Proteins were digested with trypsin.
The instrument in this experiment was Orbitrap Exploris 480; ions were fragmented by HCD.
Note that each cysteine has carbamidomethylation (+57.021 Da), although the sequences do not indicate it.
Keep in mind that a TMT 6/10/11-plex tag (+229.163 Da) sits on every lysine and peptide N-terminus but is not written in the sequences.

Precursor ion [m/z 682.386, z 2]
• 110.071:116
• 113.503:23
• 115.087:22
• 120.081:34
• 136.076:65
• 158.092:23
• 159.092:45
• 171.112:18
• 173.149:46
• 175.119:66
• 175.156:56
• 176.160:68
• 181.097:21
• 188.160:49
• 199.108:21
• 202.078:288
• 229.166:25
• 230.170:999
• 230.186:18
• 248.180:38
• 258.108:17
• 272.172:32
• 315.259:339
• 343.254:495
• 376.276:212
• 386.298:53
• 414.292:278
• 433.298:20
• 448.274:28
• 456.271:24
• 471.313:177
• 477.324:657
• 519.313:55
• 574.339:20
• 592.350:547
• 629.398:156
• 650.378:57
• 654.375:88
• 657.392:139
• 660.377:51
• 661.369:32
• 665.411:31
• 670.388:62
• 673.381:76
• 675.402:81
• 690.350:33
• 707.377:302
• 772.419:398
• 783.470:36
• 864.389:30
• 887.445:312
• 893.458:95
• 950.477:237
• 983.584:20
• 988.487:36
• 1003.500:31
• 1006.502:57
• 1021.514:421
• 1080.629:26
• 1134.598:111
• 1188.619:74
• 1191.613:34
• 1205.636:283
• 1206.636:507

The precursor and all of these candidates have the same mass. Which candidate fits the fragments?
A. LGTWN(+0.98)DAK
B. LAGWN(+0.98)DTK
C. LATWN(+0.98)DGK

Option B. How many b and y ions does each candidate match? 4 for A, 14 for B and 7 for C.

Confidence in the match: 99%
Interpreted peaks: 230.170 -> intact tag, 477.324 -> y2, 592.350 -> y3, 343.254 -> b1, 1021.514 -> y7, 772.419 -> b5, 315.259 -> a1, 887.445 -> b6, 707.377 -> y4, 414.292 -> b2, 950.477 -> y6, 376.276 -> y1, 471.313 -> b3, 629.398 -> a4, 657.392 -> b4, 893.458 -> y5, 673.381 -> precursor-H2O 2+, 386.298 -> a2, 159.092 -> Imm-W, 988.487 -> b7, 690.350 -> y4-NH3, 1003.500 -> y7-H2O, 574.339 -> y3-H2O